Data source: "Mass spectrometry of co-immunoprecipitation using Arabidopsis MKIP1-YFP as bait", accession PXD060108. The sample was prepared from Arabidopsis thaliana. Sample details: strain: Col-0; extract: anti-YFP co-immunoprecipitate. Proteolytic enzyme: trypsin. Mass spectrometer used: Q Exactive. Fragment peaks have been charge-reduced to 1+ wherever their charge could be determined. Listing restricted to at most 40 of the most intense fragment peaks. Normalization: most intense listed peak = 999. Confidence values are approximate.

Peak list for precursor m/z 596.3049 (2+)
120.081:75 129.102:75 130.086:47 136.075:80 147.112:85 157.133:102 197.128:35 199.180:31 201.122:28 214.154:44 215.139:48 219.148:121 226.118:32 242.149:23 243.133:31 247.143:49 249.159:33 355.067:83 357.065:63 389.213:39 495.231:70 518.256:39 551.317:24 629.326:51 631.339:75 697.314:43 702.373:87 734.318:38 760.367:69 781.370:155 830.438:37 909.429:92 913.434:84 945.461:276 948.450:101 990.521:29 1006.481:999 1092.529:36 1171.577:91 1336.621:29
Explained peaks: 147.112 is y1 +K | 389.213 is y5 | 518.256 is y6 +E | 631.339 is y7 +L | 702.373 is y8 +A | 830.438 is y9 +Q | 945.461 is y10 +D | 1092.529 is y11 +F | 247.143 is b2 +VF | 129.102 is y1-H2O | 130.086 is y1-NH3 | 201.122 is y2-NH3 | 219.148 is a2 | 120.081 is F immonium
Candidate: VFDQALEGGGAK - 99%
Formula: C52H82N14O18 | Calculated monoisotopic mass: 1190.5932 Da | Mass error: +1.8 ppm | Matched intensity: 30% | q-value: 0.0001 | Neutral mass: 1190.595 Da | Order taken from the database: G8-A11